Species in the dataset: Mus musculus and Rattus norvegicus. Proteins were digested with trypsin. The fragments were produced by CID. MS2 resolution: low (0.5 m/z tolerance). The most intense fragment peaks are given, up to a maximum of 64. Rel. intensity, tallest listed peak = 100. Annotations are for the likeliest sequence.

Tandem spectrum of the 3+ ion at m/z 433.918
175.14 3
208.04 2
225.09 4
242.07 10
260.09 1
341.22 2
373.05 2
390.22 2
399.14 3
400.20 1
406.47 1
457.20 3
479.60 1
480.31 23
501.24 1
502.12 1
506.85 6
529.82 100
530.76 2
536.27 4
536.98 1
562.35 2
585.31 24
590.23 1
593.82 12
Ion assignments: y1 = 175.14; b2-NH3 = 225.09; b2 = 242.07; b3 = 341.22; y8(2+) = 480.31; y9(2+) = 529.82; b5-NH3 = 536.27; y10-NH3(2+) or y10-H2O(2+) = 585.31; y10(2+) = 593.82
Best candidate: LQVPN[Deamidated]VFKPTR (prob. 90%)
Theoretical neutral mass: 1298.7347 Da; Intensity explained: 86%; Protein's organism: Mus musculus; Order not fixed by the main ion series: P4-T10